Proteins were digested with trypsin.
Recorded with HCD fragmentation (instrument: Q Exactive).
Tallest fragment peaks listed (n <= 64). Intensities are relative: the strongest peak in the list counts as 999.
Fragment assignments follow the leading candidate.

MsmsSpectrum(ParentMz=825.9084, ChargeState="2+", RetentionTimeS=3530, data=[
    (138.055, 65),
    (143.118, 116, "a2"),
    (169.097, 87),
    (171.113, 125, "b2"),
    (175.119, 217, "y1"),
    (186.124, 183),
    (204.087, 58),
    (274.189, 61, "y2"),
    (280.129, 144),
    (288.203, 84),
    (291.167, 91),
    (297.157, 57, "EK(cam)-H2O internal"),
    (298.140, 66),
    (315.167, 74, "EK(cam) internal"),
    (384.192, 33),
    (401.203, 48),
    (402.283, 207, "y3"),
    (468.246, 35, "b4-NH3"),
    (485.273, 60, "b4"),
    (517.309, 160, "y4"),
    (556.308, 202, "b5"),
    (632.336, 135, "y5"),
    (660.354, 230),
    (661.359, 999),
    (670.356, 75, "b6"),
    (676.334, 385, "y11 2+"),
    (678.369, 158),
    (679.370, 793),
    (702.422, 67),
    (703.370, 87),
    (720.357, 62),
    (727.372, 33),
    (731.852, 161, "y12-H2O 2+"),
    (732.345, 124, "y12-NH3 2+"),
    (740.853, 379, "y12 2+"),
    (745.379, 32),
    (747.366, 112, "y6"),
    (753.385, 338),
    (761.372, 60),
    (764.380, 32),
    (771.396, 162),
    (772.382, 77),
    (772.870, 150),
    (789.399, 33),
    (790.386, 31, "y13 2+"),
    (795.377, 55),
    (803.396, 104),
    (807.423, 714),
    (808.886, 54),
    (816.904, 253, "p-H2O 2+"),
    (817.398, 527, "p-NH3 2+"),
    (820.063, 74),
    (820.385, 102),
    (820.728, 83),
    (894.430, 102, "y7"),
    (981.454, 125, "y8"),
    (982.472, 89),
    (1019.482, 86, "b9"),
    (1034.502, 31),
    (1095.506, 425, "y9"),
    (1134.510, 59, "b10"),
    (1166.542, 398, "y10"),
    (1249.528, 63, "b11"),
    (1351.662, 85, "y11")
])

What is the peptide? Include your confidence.
AVEK(cam)ANSFDDDKVR 90%

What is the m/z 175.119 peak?
The ion observed at m/z 175.119 is y1. It represents the last residue (R), charge 1+.

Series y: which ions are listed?
y1, y2, y3, y4, y5, y6, y7, y8, y9, y10, y11, y12 and y13.